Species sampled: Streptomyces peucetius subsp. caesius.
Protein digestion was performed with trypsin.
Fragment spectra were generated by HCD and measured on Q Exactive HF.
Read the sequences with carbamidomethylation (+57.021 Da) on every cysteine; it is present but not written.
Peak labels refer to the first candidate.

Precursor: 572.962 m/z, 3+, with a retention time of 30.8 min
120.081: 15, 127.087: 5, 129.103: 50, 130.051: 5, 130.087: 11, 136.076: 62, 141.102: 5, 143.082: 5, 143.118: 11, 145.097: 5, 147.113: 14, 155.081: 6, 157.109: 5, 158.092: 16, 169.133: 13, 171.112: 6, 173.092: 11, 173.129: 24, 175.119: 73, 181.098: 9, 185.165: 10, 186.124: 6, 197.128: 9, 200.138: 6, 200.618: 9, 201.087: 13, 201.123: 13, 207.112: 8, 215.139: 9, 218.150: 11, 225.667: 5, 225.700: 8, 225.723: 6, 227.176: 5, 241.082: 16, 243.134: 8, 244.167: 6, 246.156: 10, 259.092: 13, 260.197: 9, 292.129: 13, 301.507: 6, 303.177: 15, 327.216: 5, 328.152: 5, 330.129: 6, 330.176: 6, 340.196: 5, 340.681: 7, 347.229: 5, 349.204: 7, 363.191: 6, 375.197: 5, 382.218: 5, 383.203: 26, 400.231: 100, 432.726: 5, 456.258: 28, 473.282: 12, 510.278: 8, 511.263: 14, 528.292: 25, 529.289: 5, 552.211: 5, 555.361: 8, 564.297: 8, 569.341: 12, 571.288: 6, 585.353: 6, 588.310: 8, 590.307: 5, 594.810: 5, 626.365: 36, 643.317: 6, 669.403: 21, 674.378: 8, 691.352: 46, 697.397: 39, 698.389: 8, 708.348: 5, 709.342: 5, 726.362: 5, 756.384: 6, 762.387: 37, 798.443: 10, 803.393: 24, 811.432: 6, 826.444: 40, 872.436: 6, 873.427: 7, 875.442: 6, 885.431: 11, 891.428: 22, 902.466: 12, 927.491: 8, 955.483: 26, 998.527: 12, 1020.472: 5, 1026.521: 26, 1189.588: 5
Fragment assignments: {"y1+ +R": 175.119, "y2+ +A": 246.156, "y3+ +G": 303.177, "y4+ +P": 400.231, "y4++": 200.618, "y9+": 1020.472, "b3+ +RAV": 327.216, "b4+ +E": 456.258, "b5+ +L": 569.341, "b6+ +G": 626.365, "b7+ +A": 697.397, "b7++": 349.204, "b11++": 594.810, "y1-H2O+": 157.109, "y1-NH3+": 158.092, "y4-H2O+": 382.218, "y4-NH3+": 383.203, "y5-H2O+": 511.263, "b7-H2O++": 340.196, "a7+": 669.403, "Y immonium": 136.076}
Hits:
1. RAVELGAQEAYEPGAR, probability 0.60
2. RAVELGAEQAYEPGAR, probability 0.40
Observed mass: 1715.864 Da